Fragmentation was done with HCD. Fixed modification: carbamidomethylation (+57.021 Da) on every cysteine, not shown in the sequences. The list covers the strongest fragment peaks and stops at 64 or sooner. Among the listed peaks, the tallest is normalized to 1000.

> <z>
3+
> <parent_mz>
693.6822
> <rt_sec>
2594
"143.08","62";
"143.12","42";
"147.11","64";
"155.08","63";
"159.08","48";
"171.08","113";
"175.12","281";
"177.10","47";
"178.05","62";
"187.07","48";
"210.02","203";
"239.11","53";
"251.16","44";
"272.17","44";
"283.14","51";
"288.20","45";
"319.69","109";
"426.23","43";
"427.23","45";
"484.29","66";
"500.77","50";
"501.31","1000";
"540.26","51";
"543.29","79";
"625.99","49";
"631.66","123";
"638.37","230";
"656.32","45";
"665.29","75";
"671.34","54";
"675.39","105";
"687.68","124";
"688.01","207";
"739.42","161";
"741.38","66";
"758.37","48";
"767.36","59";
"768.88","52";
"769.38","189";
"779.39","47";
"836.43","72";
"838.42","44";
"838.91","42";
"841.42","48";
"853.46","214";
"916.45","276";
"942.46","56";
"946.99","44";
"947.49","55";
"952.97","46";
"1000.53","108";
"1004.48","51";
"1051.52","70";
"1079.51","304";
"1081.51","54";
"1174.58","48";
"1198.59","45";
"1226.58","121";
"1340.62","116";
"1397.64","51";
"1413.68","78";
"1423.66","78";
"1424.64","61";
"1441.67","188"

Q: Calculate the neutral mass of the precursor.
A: Taking the proton mass 1.00728 off the m/z and then multiplying by 3 gives 2078.025 Da.

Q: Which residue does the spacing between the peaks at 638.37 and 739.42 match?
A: They sit 101.05 apart, and that matches threonine (T) (residue mass 101.05).

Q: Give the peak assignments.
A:
- y4, 501.31
- b9, 1079.51
- y1, 175.12
- b8, 916.45
- y5, 638.37
- y7, 853.46
- precursor-NH3^3, 688.01
- b7, 769.38
- b12, 1441.67
- y6, 739.42
- precursor-H2O^3, 687.68
- y15^3, 631.66
- b10, 1226.58
- b11, 1340.62
- y5^2, 319.69
- y8, 1000.53
- b5, 543.29
- a12, 1413.68
- b12-H2O, 1423.66
- y7-NH3, 836.43
- a9, 1051.52
- y4-NH3, 484.29
- b12-NH3, 1424.64
- y15^2 isotope, 947.49
- internal TH, 239.11
- y12^2, 768.88
- b9^2, 540.26
- y8^2, 500.77
- b2, 187.07
- a2, 159.08
- b16^2, 952.97
- y7^2, 427.23
- a10, 1198.59
- y13-NH3^2, 838.42
- y4^2, 251.16
- y15^2, 946.99

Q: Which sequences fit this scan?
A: ADTVRPEFYFNTHPTKR (99%)